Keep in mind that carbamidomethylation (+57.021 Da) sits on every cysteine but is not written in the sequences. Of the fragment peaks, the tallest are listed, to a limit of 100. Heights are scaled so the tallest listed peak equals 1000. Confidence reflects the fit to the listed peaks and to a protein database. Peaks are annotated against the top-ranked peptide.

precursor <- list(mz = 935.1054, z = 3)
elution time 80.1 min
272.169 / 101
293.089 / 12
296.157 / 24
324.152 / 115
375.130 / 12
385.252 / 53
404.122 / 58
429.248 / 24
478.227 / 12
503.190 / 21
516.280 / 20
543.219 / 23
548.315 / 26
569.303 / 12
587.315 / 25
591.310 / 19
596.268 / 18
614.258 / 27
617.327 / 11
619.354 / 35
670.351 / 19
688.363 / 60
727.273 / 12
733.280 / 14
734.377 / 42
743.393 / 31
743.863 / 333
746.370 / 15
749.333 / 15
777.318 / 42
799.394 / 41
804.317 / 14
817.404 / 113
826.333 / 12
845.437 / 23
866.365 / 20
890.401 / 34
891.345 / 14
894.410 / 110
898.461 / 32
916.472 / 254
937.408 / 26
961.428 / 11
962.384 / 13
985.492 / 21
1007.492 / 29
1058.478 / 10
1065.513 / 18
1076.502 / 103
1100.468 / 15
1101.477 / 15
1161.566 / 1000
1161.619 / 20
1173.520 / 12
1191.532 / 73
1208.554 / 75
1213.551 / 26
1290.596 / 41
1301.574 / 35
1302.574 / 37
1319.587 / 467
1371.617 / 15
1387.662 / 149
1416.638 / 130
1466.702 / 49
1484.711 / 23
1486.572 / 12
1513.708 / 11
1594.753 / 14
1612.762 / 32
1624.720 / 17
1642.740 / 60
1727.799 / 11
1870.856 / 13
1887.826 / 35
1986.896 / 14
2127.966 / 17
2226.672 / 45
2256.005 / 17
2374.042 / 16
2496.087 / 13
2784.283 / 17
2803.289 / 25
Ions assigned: 272.169 -> y2 | 385.252 -> y3 | 548.315 -> y4 | 619.354 -> y5 | 734.377 -> y6 | 894.410 -> y7 | 1007.492 -> y8 | 1161.566 -> y10 | 1290.596 -> y11 | 1387.662 -> y12 | 1484.711 -> y13 | 1612.762 -> y14 | 1727.799 -> y15 | 1887.826 -> y16 | 1986.896 -> y17 | 1058.478 -> y18^2+ | 429.248 -> b4 | 516.280 -> b5 | 587.315 -> b6 | 688.363 -> b7 | 817.404 -> b8 | 916.472 -> b9 | 1076.502 -> b10 | 1191.532 -> b11 | 1319.587 -> b12 | 1416.638 -> b13 | 1642.740 -> b15 | 2256.005 -> b21 | 1466.702 -> y13-18 | 1594.753 -> y14-18 | 569.303 -> b6-18 | 670.351 -> b7-18 | 799.394 -> b8-18 | 898.461 -> b9-18 | 1173.520 -> b11-18 | 1301.574 -> b12-18 | 1624.720 -> b15-18 | 2803.289 -> precursor | 324.152 -> int(PPE) | 375.130 -> int(VCD) | 404.122 -> int(CDQ) | 478.227 -> int(PPEPG) | 503.190 -> int(VCDQ) | 543.219 -> int(PGLCD) | 591.310 -> int(PPEPGL) | 614.258 -> int(PGLCDA) | 617.327 -> int(PLFSAT) | 1302.574 -> b12-18 iso1
Candidate: APLFSATEVCDQPPEPGLCDAYIPR
Estimated probability: 0.98
Calculated monoisotopic mass: 2802.2993 Da; Intensity explained: 78%; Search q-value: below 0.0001; Precursor neutral mass: 2802.294 Da; Residues whose order the peaks leave open: A1-F4, P16-G17, P24-R25

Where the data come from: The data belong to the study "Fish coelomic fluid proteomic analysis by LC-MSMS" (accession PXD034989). Proteins were subjected to digestion with trypsin. Acquisition was done on timsTOF Pro.